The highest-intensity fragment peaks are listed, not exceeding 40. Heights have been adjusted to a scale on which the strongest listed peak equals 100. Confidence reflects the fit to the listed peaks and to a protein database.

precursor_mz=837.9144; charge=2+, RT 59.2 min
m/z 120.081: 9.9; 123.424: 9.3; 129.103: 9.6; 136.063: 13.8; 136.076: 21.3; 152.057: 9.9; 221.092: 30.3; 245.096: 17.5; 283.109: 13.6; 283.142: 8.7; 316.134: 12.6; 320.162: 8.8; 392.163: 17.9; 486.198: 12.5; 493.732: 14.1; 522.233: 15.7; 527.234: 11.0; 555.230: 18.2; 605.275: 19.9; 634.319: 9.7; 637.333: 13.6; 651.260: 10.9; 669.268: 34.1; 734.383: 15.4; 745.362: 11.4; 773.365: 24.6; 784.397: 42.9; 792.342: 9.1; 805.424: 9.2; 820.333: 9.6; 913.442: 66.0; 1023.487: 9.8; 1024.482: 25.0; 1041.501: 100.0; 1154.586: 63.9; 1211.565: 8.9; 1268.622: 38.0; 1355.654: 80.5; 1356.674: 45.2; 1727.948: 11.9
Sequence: YGVSNLQEFRYGLE
ID confidence: secure
Could also be: none in contention
Mods: none
Matched intensity: 57%
Bonds covered: 8 of 13
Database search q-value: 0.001
From protein: Adiponectin receptor protein 1 (ADIPOR1, Q96A54)
Organism: Homo sapiens
Stretches of unproven order: Y1-G2, R10-E14
Peaks accounted for: 120.08 is immonium F; 136.08 is immonium Y; 221.09 is b2; 320.16 is b3; 634.32 is b6; 637.33 is y5; 784.40 is y6; 913.44 is y7; 1023.49 is y8-H2O; 1024.48 is y8-NH3; 1041.50 is y8; 1154.59 is y9; 1268.62 is y10; 1355.65 is y11

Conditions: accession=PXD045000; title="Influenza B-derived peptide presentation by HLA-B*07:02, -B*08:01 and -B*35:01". Material from Homo sapiens was analysed. The samples were not digested with a protease. Mass spectrometer: Q Exactive.